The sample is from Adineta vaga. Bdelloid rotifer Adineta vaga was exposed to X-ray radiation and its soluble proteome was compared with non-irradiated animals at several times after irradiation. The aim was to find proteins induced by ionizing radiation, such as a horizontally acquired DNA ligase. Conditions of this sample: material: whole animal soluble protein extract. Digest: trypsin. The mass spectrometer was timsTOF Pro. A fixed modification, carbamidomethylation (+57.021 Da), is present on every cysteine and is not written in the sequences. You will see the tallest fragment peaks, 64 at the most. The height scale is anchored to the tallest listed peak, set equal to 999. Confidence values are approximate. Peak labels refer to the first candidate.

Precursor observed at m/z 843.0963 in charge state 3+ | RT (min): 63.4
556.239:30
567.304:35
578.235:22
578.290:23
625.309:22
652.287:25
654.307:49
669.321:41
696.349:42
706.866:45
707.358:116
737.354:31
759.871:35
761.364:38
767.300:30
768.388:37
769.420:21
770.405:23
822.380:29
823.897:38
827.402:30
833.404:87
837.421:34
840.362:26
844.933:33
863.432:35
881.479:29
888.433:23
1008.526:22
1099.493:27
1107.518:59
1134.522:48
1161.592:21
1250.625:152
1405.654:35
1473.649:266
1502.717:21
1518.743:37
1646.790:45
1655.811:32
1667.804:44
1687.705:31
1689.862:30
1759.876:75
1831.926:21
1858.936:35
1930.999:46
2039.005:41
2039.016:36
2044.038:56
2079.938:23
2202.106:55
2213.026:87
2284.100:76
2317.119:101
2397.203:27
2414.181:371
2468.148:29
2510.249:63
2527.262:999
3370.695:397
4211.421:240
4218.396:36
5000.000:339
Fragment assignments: y4 (567.304), y5 (696.349), y6 (833.404), y9 (1161.592), y11 (1405.654), y12 (1518.743), y12++ (759.871), y13 (1646.790), y13++ (823.897), y14 (1759.876), y15 (1858.936), y17 (2044.038), y19 (2202.106), y20 (2317.119), y21 (2414.181), b7 (669.321), b8 (768.388), b9 (881.479), b17 (1831.926), b20 (2284.100), b7-NH3 (652.287), parent-NH3+++ (837.421), parent (2527.262), PDSANA internal (556.239)
Putative IDs:
* LPDSANAVIQIEDTQVHEWHPK - 99%
Mods: none
Chemical formula: C112H171N31O36
Theoretical neutral mass: 2526.2503 Da
Mass error: +6.6 ppm
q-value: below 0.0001
Residues the ladder does not order: S4-A5, N6-A7, E12-D13, T14-V16, W19-H20, P21-K22